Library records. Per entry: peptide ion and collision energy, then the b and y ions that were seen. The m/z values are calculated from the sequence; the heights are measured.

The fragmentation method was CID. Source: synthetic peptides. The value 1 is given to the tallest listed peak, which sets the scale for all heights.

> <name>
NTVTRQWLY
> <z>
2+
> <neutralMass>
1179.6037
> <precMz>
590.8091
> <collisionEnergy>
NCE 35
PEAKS
m/z = 182.081, I = 0.044, label = y1
m/z = 216.098, I = 0.041, label = b2
m/z = 295.165, I = 0.101, label = y2
m/z = 315.166, I = 0.036, label = b3
m/z = 350.690, I = 0.001, label = b6++
m/z = 383.206, I = 0.005, label = y5++
m/z = 416.214, I = 0.013, label = b4
m/z = 433.730, I = 0.002, label = y6++
m/z = 443.730, I = 0.075, label = b7++
m/z = 481.245, I = 0.037, label = y3
m/z = 483.264, I = 0.093, label = y7++
m/z = 500.272, I = 1.000, label = b8++
m/z = 533.788, I = 0.013, label = y8++
m/z = 572.315, I = 0.068, label = b5
m/z = 609.303, I = 0.021, label = y4
m/z = 700.374, I = 0.073, label = b6
m/z = 765.404, I = 0.037, label = y5
m/z = 866.452, I = 0.157, label = y6
m/z = 886.453, I = 0.195, label = b7
m/z = 965.520, I = 0.100, label = y7
m/z = 999.537, I = 0.165, label = b8
m/z = 1066.568, I = 0.001, label = y8
//

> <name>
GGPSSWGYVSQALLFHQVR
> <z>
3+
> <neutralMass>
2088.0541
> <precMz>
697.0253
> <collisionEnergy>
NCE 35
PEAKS
m/z = 212.103, I = 0.007, label = b3
m/z = 270.156, I = 0.009, label = y4++
m/z = 274.187, I = 0.006, label = y2
m/z = 299.135, I = 0.023, label = b4
m/z = 343.690, I = 0.006, label = y5++
m/z = 386.167, I = 0.059, label = b5
m/z = 400.232, I = 0.015, label = y6++
m/z = 402.246, I = 0.016, label = y3
m/z = 456.774, I = 0.010, label = y7++
m/z = 492.293, I = 0.014, label = y8++
m/z = 539.305, I = 0.042, label = y4
m/z = 556.322, I = 0.021, label = y9++
m/z = 572.246, I = 0.083, label = b6
m/z = 599.838, I = 0.065, label = y10++
m/z = 629.268, I = 0.023, label = b7
m/z = 649.372, I = 0.103, label = y11++
m/z = 686.373, I = 0.056, label = y5
m/z = 730.904, I = 0.114, label = y12++
m/z = 759.415, I = 0.558, label = y13++
m/z = 792.331, I = 0.014, label = b8
m/z = 799.457, I = 0.039, label = y6
m/z = 844.415, I = 0.013, label = b16++
m/z = 852.454, I = 1.000, label = y14++
m/z = 891.400, I = 0.017, label = b9
m/z = 895.970, I = 0.580, label = y15++
m/z = 908.444, I = 0.011, label = b17++
m/z = 912.541, I = 0.024, label = y7
m/z = 939.487, I = 0.203, label = y16++
m/z = 957.979, I = 0.010, label = b18++
m/z = 978.432, I = 0.008, label = b10
m/z = 983.578, I = 0.010, label = y8
m/z = 988.013, I = 0.042, label = y17++
m/z = 1016.524, I = 0.002, label = y18++
m/z = 1106.490, I = 0.003, label = b11
m/z = 1111.637, I = 0.004, label = y9
m/z = 1177.527, I = 0.005, label = b12
m/z = 1198.669, I = 0.006, label = y10
m/z = 1290.611, I = 0.007, label = b13
m/z = 1297.738, I = 0.001, label = y11
m/z = 1403.695, I = 0.002, label = b14
m/z = 1460.801, I = 0.001, label = y12
m/z = 1517.822, I = 0.001, label = y13
m/z = 1550.764, I = 0.001, label = b15
m/z = 1703.902, I = 0.001, label = y14
//

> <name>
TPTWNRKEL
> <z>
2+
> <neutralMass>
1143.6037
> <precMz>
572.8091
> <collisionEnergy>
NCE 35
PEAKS
m/z = 199.108, I = 0.017, label = b2
m/z = 261.145, I = 0.051, label = y2
m/z = 273.174, I = 0.005, label = y4++
m/z = 300.155, I = 0.015, label = b3
m/z = 330.195, I = 0.014, label = y5++
m/z = 389.239, I = 0.096, label = y3
m/z = 423.235, I = 0.044, label = y6++
m/z = 442.741, I = 0.406, label = b7++
m/z = 486.235, I = 0.021, label = b4
m/z = 507.262, I = 1.000, label = b8++
m/z = 522.285, I = 0.047, label = y8++
m/z = 545.341, I = 0.195, label = y4
m/z = 600.278, I = 0.006, label = b5
m/z = 659.383, I = 0.012, label = y5
m/z = 756.379, I = 0.101, label = b6
m/z = 845.463, I = 0.021, label = y6
m/z = 884.474, I = 0.301, label = b7
m/z = 946.510, I = 0.010, label = y7
m/z = 1013.516, I = 0.031, label = b8
//

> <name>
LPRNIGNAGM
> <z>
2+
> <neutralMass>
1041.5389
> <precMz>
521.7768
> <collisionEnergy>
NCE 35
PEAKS
m/z = 150.058, I = 0.088, label = y1
m/z = 207.080, I = 0.412, label = y2
m/z = 211.144, I = 0.079, label = b2
m/z = 278.117, I = 0.280, label = y3
m/z = 367.245, I = 0.139, label = b3
m/z = 383.222, I = 0.151, label = b7++
m/z = 392.160, I = 0.138, label = y4
m/z = 416.708, I = 0.086, label = y8++
m/z = 418.741, I = 0.619, label = b8++
m/z = 447.251, I = 0.546, label = b9++
m/z = 449.181, I = 0.304, label = y5
m/z = 465.235, I = 1.000, label = y9++
m/z = 481.288, I = 0.463, label = b4
m/z = 562.265, I = 0.142, label = y6
m/z = 594.372, I = 0.665, label = b5
m/z = 651.394, I = 0.352, label = b6
m/z = 676.308, I = 0.099, label = y7
m/z = 765.437, I = 0.845, label = b7
m/z = 832.409, I = 0.159, label = y8
m/z = 836.474, I = 0.958, label = b8
m/z = 893.495, I = 0.508, label = b9
m/z = 929.462, I = 0.097, label = y9
//

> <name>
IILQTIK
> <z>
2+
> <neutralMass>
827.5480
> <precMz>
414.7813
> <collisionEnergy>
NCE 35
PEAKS
m/z = 147.113, I = 0.007, label = y1
m/z = 227.175, I = 0.283, label = b2
m/z = 260.197, I = 0.007, label = y2
m/z = 301.697, I = 0.005, label = y5++
m/z = 340.259, I = 0.019, label = b3
m/z = 358.239, I = 0.006, label = y6++
m/z = 361.245, I = 0.011, label = y3
m/z = 468.318, I = 0.005, label = b4
m/z = 489.303, I = 0.045, label = y4
m/z = 569.366, I = 0.005, label = b5
m/z = 602.387, I = 1.000, label = y5
m/z = 682.450, I = 0.007, label = b6
m/z = 715.471, I = 0.055, label = y6
//

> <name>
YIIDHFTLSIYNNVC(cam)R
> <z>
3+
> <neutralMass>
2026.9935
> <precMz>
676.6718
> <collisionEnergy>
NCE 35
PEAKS
m/z = 277.155, I = 0.049, label = b2
m/z = 331.656, I = 0.034, label = y5++
m/z = 335.150, I = 0.208, label = y2
m/z = 390.239, I = 0.023, label = b3
m/z = 395.200, I = 0.012, label = b6++
m/z = 413.187, I = 0.282, label = y6++
m/z = 434.218, I = 0.194, label = y3
m/z = 469.729, I = 0.099, label = y7++
m/z = 502.266, I = 0.079, label = b8++
m/z = 505.266, I = 0.046, label = b4
m/z = 513.245, I = 0.144, label = y8++
m/z = 545.782, I = 0.158, label = b9++
m/z = 548.261, I = 0.323, label = y4
m/z = 569.787, I = 0.058, label = y9++
m/z = 602.324, I = 0.152, label = b10++
m/z = 620.311, I = 0.095, label = y10++
m/z = 642.325, I = 0.044, label = b5
m/z = 662.304, I = 0.673, label = y5
m/z = 683.856, I = 0.033, label = b11++
m/z = 740.877, I = 0.186, label = b12++
m/z = 762.375, I = 0.023, label = y12++
m/z = 789.393, I = 0.108, label = b6
m/z = 797.899, I = 0.221, label = b13++
m/z = 825.367, I = 1.000, label = y6
m/z = 847.433, I = 0.345, label = b14++
m/z = 876.430, I = 0.246, label = y14++
m/z = 890.441, I = 0.076, label = b7
m/z = 927.448, I = 0.193, label = b15++
m/z = 932.972, I = 0.019, label = y15++
m/z = 938.451, I = 0.107, label = y7
m/z = 1003.525, I = 0.140, label = b8
m/z = 1025.483, I = 0.082, label = y8
m/z = 1090.557, I = 0.219, label = b9
m/z = 1138.567, I = 0.008, label = y9
m/z = 1203.641, I = 0.121, label = b10
m/z = 1239.615, I = 0.004, label = y10
m/z = 1366.704, I = 0.034, label = b11
m/z = 1386.683, I = 0.001, label = y11
m/z = 1480.747, I = 0.002, label = b12
//

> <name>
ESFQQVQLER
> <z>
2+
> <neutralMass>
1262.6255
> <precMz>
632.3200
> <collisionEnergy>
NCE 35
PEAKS
m/z = 217.082, I = 0.006, label = b2
m/z = 304.162, I = 0.225, label = y2
m/z = 322.690, I = 0.002, label = y5++
m/z = 364.150, I = 0.012, label = b3
m/z = 386.719, I = 0.002, label = y6++
m/z = 417.246, I = 0.500, label = y3
m/z = 450.749, I = 0.093, label = y7++
m/z = 492.209, I = 0.044, label = b4
m/z = 524.283, I = 0.292, label = y8++
m/z = 545.304, I = 1.000, label = y4
m/z = 567.799, I = 0.023, label = y9++
m/z = 620.267, I = 0.068, label = b5
m/z = 644.373, I = 0.522, label = y5
m/z = 719.336, I = 0.111, label = b6
m/z = 772.431, I = 0.510, label = y6
m/z = 847.394, I = 0.086, label = b7
m/z = 900.490, I = 0.149, label = y7
m/z = 960.479, I = 0.063, label = b8
m/z = 1047.558, I = 0.035, label = y8
m/z = 1089.521, I = 0.077, label = b9
m/z = 1134.590, I = 0.002, label = y9
//